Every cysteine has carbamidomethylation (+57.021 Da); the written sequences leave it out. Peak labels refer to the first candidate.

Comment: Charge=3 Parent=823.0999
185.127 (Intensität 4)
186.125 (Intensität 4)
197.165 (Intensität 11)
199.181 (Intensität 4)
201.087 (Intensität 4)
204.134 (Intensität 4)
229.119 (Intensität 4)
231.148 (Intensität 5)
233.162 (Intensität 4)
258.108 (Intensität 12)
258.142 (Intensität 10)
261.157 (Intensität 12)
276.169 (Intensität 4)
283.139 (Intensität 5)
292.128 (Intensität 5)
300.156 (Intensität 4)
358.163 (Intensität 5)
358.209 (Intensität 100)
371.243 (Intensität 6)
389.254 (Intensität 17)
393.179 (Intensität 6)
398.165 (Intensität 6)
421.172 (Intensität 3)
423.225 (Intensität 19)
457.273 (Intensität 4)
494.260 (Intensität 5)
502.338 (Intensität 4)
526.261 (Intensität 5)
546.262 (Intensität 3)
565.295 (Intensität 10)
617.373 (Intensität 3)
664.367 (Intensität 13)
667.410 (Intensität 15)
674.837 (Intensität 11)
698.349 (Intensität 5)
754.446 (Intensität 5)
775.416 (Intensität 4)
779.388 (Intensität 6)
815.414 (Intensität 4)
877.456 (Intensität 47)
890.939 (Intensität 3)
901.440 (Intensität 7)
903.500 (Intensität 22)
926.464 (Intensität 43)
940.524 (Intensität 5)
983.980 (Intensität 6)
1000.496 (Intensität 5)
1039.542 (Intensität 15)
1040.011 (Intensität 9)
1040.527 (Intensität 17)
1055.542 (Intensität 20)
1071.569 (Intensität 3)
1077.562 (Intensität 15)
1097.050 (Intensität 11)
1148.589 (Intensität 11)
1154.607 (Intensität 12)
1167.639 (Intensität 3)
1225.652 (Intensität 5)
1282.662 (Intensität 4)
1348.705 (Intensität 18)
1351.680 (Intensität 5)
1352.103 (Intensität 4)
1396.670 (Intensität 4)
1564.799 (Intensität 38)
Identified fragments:
y3: 423.23
y4: 494.26
y5: 565.30
y6: 664.37
y7: 779.39
y8: 926.46
y9: 1039.54
y10: 1167.64
y11: 1282.66
y14: 1564.80
y19^2: 1040.01
b2: 276.17
b3: 389.25
b4: 502.34
b5: 617.37
b8: 903.50
b10: 1071.57
y2-H2O: 258.14
b3-H2O: 371.24
b3-H2O^2: 186.13
int. PAN: 283.14
int. IDA: 300.16
int. PAND: 398.17
int. PANDK: 526.26
Possible sequences: {"KFIIDASQPANDKIFDVAAFEK": "confident, 99%"}
Mods: none
Error: -0.7 ppm
Explained intensity: 38%
From protein: 60S ribosomal protein L22 (BJF96_g2677, A0A2J8CB22)
Location: 19-40
Species: Verticillium dahliae
Stretches of unproven order: K1-F2, A6-Q8, P9-A10, F20-K22

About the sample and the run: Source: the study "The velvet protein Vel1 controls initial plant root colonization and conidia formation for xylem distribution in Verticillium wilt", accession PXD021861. This one is from Verticillium dahliae JR2. Recorded for this sample: strain: JR2; material: mycelium; medium: potato dextrose medium; time: 72 h growth; extract: GFP-Trap affinity pull-down. Protease for the digest: trypsin. The experiment used Q Exactive HF as its mass spectrometer. Fragment peaks have been charge-reduced to 1+ wherever their charge could be determined.